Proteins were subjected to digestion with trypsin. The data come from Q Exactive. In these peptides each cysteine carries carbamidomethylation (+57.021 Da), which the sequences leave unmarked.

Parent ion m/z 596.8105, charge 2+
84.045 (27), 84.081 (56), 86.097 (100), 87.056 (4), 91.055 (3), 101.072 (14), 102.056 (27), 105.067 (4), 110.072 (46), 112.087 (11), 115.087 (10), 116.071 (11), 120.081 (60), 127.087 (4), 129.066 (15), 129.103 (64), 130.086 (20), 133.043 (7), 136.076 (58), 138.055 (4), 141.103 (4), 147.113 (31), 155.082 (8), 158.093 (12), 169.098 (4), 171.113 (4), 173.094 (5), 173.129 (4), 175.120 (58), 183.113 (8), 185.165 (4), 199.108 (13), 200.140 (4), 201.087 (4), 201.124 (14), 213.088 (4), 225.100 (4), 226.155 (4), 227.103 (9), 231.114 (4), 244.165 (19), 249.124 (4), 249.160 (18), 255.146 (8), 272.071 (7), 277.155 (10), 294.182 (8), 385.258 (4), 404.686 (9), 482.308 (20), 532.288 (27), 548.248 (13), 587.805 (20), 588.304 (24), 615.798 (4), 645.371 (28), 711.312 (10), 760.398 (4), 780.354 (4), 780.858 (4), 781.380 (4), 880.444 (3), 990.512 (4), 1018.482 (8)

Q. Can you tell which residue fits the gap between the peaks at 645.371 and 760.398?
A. The distance between the peaks is 115.027, which fits the residue mass of aspartate (D), 115.027.

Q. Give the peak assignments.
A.
- 175.12: y1 +R
- 385.26: y3 +PL
- 482.31: y4 +P
- 645.37: y5 +Y
- 760.40: y6 +D
- 532.29: y8++ +FR
- 548.25: b4
- 711.31: b5 +Y
- 404.69: b6++ +P
- 158.09: y1-NH3
- 102.06: a1
- 249.12: a2
- 587.81: precursor-H2O++
- 588.30: precursor-NH3++
- 84.05: immonium E-H2O
- 86.10: immonium L/I
- 112.09: immonium R-NH3
- 120.08: immonium F
- 136.08: immonium Y

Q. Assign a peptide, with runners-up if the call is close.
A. EFRDYPPLR (99%)